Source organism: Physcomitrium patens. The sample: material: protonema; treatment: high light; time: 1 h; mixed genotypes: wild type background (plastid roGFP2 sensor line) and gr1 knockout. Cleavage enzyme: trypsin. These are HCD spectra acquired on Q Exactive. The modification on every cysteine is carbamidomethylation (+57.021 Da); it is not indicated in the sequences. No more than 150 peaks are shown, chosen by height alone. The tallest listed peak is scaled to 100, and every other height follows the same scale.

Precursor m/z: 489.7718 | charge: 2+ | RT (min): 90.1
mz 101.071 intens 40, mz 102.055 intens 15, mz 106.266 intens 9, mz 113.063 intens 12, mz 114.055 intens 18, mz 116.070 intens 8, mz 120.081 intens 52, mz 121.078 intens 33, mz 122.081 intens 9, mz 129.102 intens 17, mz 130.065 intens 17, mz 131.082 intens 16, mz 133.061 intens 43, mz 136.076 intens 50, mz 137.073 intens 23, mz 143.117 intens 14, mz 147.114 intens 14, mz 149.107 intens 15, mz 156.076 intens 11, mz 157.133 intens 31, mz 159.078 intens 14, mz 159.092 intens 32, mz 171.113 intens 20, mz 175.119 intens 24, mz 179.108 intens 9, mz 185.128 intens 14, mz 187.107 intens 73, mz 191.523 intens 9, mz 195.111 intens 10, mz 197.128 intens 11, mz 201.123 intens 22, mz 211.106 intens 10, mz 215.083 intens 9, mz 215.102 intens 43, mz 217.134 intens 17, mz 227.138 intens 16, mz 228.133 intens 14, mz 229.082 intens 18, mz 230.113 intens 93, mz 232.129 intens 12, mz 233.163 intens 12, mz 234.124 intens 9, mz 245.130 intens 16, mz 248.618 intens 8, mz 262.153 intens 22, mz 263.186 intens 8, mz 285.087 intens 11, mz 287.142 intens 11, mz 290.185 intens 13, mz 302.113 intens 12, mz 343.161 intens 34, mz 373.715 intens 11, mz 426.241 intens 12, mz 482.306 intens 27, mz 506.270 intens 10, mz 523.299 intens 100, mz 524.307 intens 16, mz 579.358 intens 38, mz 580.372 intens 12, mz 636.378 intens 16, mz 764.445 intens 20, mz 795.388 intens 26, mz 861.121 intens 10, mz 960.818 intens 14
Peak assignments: 175.119: y(1) +R, 426.241: y(4) +PGP, 523.299: y(5) +P, 262.153: y(5)++, 636.378: y(6) +I, 764.445: y(7) +Q, 215.102: b(2) +DV, 343.161: b(3) +Q, 506.270: y(5)-NH3, 187.107: a(2), 101.071: immonium Q, 524.307: y(5) M+1
Candidates, best first:
#1 DVQIPPGPR	0.99
Explained intensity: 30% | Precursor neutral mass: 977.529 Da | Stretches of unproven order: D1-V2, P6-P8